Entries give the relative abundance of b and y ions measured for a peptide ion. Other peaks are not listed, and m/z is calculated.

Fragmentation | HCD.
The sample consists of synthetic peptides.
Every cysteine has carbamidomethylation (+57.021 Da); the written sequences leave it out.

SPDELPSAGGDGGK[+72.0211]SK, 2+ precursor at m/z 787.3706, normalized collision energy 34
147.113 1 y1
185.092 8 b2
234.145 3 y2
300.119 15 b3
429.162 40 b4
434.261 2 y3
491.282 2 y4
516.751 6 y11²⁺
542.246 13 b5
548.304 16 y5
573.293 1 y12²⁺
639.298 1 b6
663.331 2 y6
720.352 4 y7
726.330 1 b7
777.374 12 y8
797.368 1 b8
848.411 9 y9
935.443 11 y10
1032.496 100 y11
1145.580 8 y12
1274.622 2 y13
1389.649 3 y14

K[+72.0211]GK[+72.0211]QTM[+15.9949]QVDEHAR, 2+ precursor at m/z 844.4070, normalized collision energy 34
175.119 28 y1
383.215 51 y3
458.261 100 b3
512.258 38 y4
627.284 47 y5
854.411 42 y7
1102.495 48 y9

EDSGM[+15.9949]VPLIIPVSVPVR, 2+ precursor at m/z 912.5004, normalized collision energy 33
175.119 7 y1
332.109 1 b3
371.240 9 y3
389.130 1 b4
470.309 1 y4
536.166 9 b5
557.341 2 y5
595.387 1 y11²⁺
635.234 4 b6
732.287 1 b7
753.462 39 y7
845.371 1 b8
866.546 18 y8
958.455 2 b9
979.630 8 y9
1071.539 2 b10
1092.714 4 y10
1189.767 100 y11
1288.835 7 y12

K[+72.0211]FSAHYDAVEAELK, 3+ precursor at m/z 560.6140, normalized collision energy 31
147.113 100 y1
195.123 7 y3²⁺
260.197 87 y2
322.164 13 b5²⁺
348.192 33 b2
389.239 5 y3
403.695 3 b6²⁺
435.224 22 b3
437.729 1 y8²⁺
460.277 51 y4
461.209 68 b7²⁺
496.727 22 b8²⁺
506.261 7 b4
519.261 1 y9²⁺
546.261 42 b9²⁺
587.791 31 y10²⁺
589.319 52 y5
610.783 9 b10²⁺
623.309 24 y11²⁺
643.320 37 b5
646.301 3 b11²⁺
666.825 62 y12²⁺
688.388 28 y6
740.359 56 y13²⁺
759.425 34 y7
874.452 33 y8
921.410 11 b7
992.447 27 b8
1037.515 33 y9
1091.516 19 b9
1174.574 11 y10
1291.595 6 b11
1420.638 1 b12